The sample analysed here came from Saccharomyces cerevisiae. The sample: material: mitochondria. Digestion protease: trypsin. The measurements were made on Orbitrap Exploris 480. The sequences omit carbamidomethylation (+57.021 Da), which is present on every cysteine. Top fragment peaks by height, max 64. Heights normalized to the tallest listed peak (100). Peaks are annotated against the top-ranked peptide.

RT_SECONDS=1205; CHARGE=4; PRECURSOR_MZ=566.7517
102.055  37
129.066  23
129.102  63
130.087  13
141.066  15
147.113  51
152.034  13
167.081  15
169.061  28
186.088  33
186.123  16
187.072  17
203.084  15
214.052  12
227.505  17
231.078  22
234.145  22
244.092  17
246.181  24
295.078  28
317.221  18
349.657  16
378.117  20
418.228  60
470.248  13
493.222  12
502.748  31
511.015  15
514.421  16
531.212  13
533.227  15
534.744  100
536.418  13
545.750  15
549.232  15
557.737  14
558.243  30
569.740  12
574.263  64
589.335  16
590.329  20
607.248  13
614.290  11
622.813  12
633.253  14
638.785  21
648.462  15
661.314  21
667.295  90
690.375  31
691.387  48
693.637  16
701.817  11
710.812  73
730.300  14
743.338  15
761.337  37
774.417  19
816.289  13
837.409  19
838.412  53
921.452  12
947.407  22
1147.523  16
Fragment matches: immonium E = 102.055; y1-18 = 129.102; y1-17 = 130.087; y1 = 147.113; b2-17 = 169.061; b2 = 186.088; y2 = 234.145; int(GEG) = 244.092; y4 = 418.228; y10^2 = 545.750; y11^2 = 574.263; b6 = 614.290; y12^2 = 638.785; y6 = 661.314; y13^2 = 667.295; y20^3 = 693.637; y14-18^2 = 701.817; y14^2 = 710.812; b7 = 743.338; y15^2 = 761.337; y18^2 = 947.407; y11 = 1147.523
Peptide: GQGKNEETSGEGGEDKNEPSSK
Match confidence: very high, 99%
Formula: C88H142N28O42
Theoretical neutral mass: 2262.9836 Da
Backbone bonds with an ion: 13 of 21
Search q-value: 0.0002
Species: Saccharomyces cerevisiae
Observed mass: 2262.978 Da
Order taken from the database: G1-Q2, G3-K4, N5-E6, G13-K16, N17-E18, P19-S20